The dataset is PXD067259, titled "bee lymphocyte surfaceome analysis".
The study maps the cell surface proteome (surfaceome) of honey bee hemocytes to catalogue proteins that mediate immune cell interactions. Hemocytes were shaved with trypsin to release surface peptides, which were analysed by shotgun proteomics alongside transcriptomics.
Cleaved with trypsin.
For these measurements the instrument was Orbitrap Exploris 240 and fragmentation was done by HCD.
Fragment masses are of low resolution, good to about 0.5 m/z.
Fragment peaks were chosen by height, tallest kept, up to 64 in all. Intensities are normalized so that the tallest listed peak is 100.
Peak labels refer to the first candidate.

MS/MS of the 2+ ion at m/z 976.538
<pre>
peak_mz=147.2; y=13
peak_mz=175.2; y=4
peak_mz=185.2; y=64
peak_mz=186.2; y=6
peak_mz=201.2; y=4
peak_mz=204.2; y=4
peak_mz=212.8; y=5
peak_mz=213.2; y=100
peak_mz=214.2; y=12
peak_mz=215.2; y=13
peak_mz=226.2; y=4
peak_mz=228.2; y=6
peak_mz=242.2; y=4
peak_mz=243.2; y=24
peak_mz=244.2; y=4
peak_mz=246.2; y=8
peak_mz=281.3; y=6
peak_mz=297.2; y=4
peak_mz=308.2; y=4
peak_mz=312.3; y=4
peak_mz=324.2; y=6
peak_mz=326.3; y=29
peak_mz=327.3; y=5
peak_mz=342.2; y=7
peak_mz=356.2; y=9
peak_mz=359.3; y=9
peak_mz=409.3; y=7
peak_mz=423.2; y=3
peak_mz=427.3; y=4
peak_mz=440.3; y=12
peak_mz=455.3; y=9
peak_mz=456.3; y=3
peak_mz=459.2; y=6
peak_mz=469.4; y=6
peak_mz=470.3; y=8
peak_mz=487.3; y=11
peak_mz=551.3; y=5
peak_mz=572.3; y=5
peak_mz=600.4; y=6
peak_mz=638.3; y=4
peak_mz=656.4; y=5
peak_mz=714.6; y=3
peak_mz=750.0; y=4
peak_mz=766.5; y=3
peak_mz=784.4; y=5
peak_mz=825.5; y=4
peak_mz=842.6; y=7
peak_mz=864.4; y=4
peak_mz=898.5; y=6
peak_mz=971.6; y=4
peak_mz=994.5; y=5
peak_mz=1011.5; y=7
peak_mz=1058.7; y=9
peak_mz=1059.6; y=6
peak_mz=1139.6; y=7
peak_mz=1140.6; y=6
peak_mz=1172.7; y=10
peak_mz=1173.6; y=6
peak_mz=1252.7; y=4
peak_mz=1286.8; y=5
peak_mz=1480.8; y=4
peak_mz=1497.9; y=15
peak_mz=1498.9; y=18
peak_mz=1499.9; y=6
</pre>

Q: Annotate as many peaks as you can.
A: 213.2 -> b2, 185.2 -> a2, 326.3 -> b3, 1497.9 -> y13, 147.2 -> y1, 487.3 -> y4, 1172.7 -> y10, 455.3 -> b4, 1058.7 -> y9, 359.3 -> y3, 246.2 -> y2, 470.3 -> y4-NH3, 342.2 -> y3-NH3, 842.6 -> y7, 1059.6 -> y9 M+1, 1173.6 -> y10 M+1, 228.2 -> y2-H2O, 469.4 -> y4-H2O, 600.4 -> y5, 427.3 -> a4, 971.6 -> y8, 1480.8 -> y13-NH3, 308.2 -> b3-H2O, 825.5 -> y7-NH3, 456.3 -> b4 M+1

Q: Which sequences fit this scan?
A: LVLEPDLNSEQNIQLVK, probability 0.99

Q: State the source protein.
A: Carnitine O-palmitoyltransferase 2, mitochondrial (LOC411473, A0A7M7R5J0), residues 142 to 158.

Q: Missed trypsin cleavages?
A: Zero missed sites.

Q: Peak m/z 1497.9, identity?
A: The ion y13 accounts for m/z 1497.9: the last 13 residues (PDLNSEQNIQLVK), charge 1+.

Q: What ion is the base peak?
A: Identity of m/z 213.2: b2 - the first 2 residues (LV), charge 1+.